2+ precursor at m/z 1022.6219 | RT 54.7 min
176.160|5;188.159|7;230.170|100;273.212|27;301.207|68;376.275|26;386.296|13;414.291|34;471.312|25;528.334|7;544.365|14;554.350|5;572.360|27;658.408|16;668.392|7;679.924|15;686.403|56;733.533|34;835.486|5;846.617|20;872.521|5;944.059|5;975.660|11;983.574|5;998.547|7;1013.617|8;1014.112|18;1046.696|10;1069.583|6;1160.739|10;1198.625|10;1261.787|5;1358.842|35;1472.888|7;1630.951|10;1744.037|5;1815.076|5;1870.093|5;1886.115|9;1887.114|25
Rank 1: (tmt)-ALGTNPTNAEIK(tmt)K(tmt) (0.99)
Elemental formula: C82[13C]12H161N20[15N]3O26; Precursor error: -0.2 ppm; Bonds covered: 12 of 12; Protein match: Myosin light chain 1/3, skeletal muscle isoform (MYL1, F7AX54); Residues: 81-93; Species: Equus caballus; Residues the ladder does not order: none
Labelled peaks:
m/z 376.275: y1
m/z 733.533: y2
m/z 846.617: y3
m/z 975.660: y4
m/z 1046.696: y5
m/z 1160.739: y6
m/z 1261.787: y7
m/z 1358.842: y8
m/z 679.924: y8 2+
m/z 1472.888: y9
m/z 1630.951: y11
m/z 1744.037: y12
m/z 872.521: y12 2+
m/z 301.207: b1
m/z 414.291: b2
m/z 471.312: b3
m/z 572.360: b4
m/z 686.403: b5
m/z 998.547: b8
m/z 1069.583: b9
m/z 1198.625: b10
m/z 554.350: b4-H2O
m/z 668.392: b5-H2O
m/z 273.212: a1
m/z 386.296: a2
m/z 544.365: a4
m/z 658.408: a5
m/z 1013.617: p-H2O 2+
m/z 1014.112: p-NH3 2+
m/z 230.170: tag ion

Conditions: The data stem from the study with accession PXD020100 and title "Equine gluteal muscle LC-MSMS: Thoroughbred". Species sampled: Equus caballus. Recorded for this sample: strain: Thoroughbred; material: gluteus medius muscle; mixed groups: 5 RER-susceptible and 5 control horses in one TMT11 multiplex. Proteins were proteolysed with trypsin. The experiment used Q Exactive HF as its mass spectrometer.